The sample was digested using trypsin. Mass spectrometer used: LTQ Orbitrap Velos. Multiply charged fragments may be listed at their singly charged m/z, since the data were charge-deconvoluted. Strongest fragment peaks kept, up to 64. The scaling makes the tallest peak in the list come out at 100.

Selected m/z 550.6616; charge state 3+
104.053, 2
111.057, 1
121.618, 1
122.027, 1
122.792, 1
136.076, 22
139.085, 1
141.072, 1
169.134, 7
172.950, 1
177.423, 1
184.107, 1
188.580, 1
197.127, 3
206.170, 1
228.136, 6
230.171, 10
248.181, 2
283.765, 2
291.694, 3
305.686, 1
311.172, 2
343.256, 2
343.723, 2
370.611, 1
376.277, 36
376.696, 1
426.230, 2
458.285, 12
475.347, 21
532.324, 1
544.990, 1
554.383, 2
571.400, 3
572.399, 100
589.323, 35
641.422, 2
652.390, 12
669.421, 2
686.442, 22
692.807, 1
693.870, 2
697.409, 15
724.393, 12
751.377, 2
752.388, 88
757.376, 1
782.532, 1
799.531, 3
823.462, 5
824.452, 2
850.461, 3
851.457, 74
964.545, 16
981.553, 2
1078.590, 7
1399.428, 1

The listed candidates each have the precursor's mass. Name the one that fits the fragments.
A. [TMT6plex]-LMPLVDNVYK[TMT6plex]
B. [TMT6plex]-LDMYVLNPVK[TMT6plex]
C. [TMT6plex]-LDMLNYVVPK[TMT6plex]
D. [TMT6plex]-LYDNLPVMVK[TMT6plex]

Answer: B ([TMT6plex]-LDMYVLNPVK[TMT6plex]).

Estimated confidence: firm
Fragment assignments: 104.053: Imm-M, 136.076: Imm-Y, 228.136: internal LN, 230.171: cleaved tag, 311.172: internal NPV, 343.256: b1, 343.723: y4 2+, 376.277: y1, 458.285: b2, 475.347: y2, 544.990: prec-NH3 3+, 572.399: y3, 589.323: b3, 669.421: y4-NH3, 686.442: y4, 724.393: a4, 752.388: b4, 799.531: y5, 823.462: a5, 851.457: b5, 964.545: b6, 1078.590: b7